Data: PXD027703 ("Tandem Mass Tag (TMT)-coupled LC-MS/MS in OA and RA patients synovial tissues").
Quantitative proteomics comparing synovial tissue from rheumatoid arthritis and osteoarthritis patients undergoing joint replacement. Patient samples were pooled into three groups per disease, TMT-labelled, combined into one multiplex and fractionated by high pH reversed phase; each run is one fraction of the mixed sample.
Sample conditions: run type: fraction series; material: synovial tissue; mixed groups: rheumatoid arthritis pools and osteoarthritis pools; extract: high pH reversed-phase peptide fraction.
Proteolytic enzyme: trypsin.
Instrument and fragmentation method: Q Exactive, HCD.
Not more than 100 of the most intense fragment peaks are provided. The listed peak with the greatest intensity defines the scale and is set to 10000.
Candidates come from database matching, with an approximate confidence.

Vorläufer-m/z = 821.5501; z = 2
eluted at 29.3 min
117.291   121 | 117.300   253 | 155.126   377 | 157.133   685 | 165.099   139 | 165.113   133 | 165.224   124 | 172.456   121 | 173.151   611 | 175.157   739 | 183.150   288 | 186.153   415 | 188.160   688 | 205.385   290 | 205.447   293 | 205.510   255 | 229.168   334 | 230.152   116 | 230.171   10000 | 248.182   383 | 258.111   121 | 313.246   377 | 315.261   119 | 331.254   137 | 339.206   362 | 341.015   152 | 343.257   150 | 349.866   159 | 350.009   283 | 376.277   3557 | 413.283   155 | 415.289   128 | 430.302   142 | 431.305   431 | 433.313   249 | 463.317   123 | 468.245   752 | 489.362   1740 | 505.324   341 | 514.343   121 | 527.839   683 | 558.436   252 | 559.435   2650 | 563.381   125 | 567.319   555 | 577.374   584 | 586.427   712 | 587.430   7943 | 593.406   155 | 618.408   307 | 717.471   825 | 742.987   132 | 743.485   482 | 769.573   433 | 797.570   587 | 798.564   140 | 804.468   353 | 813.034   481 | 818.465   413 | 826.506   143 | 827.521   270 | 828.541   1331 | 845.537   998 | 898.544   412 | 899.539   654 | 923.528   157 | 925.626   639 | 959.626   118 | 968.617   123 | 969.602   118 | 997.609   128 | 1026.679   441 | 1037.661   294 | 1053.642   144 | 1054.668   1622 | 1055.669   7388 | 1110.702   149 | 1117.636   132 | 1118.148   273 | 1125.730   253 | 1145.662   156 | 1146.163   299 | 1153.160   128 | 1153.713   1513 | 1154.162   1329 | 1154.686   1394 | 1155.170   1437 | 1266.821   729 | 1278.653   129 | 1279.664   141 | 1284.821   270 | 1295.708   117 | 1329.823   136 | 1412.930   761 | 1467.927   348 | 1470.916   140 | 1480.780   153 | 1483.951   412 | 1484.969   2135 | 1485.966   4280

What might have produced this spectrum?
[+229.1629]-K[+229.1629]PIQEVLK[+229.1629]
Conf.: 98%

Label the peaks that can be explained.
230.171: whole tag
258.111: int(QE)
339.206: int(PIQ)
376.277: y1
463.317: b4++
468.245: int(PIQE)
489.362: y2
527.839: b5++
559.435: a1
567.319: int(PIQEV)
577.374: b6++
587.430: b1
717.471: y4
769.573: a3
797.570: b3
813.034: p-NH3++
827.521: y5-H2O
845.537: y5
925.626: b4
1026.679: a5
1037.661: y7-H2O
1054.668: b5
1055.669: y7
1266.821: b7

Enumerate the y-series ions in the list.
y1, y2, y4, y5 and y7.

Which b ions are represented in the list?
b1, b3, b4, b5, b6 and b7.

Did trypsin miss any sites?
Missed cleavages: none.